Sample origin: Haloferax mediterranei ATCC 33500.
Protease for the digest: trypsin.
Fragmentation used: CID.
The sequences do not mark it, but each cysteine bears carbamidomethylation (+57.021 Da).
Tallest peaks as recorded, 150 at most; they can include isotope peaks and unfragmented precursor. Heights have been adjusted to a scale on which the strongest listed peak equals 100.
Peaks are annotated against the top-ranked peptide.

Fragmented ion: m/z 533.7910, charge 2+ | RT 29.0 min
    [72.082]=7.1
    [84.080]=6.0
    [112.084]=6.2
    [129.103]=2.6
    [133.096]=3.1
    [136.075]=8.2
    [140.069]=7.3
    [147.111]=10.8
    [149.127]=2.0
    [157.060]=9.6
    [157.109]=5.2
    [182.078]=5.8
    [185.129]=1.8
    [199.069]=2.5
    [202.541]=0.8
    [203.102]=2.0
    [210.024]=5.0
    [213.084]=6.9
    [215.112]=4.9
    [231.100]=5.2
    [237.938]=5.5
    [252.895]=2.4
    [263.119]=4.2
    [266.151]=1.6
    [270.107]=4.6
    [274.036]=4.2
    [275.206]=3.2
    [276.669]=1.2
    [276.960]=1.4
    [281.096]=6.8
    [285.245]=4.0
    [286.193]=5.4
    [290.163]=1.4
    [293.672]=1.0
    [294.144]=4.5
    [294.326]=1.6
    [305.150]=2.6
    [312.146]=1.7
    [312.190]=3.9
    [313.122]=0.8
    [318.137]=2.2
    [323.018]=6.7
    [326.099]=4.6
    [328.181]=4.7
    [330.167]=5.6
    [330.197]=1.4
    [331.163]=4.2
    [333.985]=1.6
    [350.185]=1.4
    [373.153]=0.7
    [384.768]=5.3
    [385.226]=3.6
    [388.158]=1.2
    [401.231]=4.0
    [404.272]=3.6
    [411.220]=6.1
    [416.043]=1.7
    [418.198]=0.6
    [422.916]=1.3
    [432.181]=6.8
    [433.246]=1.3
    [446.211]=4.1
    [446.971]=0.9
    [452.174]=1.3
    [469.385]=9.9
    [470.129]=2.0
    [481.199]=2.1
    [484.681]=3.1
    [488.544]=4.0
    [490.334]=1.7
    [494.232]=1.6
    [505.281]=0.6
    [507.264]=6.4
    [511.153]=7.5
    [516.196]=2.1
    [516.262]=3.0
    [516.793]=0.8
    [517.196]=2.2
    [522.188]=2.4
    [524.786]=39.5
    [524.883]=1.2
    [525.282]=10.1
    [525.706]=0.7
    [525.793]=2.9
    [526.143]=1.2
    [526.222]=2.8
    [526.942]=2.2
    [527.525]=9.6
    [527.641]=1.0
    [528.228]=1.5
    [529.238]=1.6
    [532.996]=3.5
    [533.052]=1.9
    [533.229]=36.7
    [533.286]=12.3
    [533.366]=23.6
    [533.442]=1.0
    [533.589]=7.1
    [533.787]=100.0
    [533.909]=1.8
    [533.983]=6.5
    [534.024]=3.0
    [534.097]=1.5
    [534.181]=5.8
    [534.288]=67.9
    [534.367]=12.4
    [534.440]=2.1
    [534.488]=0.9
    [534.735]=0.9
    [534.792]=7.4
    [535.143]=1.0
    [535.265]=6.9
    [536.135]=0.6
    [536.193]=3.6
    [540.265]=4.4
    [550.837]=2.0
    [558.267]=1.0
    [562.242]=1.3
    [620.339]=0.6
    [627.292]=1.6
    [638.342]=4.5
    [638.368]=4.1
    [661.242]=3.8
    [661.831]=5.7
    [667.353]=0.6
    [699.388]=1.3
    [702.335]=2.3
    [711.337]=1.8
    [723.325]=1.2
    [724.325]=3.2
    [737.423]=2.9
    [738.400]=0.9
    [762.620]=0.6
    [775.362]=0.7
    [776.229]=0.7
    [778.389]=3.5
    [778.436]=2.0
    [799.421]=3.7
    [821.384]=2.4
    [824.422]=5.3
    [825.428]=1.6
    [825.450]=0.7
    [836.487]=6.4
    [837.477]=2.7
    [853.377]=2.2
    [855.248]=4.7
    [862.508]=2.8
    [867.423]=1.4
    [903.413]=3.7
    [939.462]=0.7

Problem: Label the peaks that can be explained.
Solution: 72.082 -> immonium V, 84.080 -> immonium K-17, 129.103 -> y1-18, 147.111 -> y1, 203.102 -> a2, 213.084 -> b2-18, 231.100 -> b2, 275.206 -> y2, 330.167 -> b3, 411.220 -> b4-18, 524.786 -> precursor-18^2, 540.265 -> b5-18, 558.267 -> b5, 620.339 -> y5-18, 627.292 -> b6-18, 638.342 -> y5, 737.423 -> y6, 836.487 -> y7

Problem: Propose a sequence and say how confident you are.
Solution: ETVVESFKK (0.99)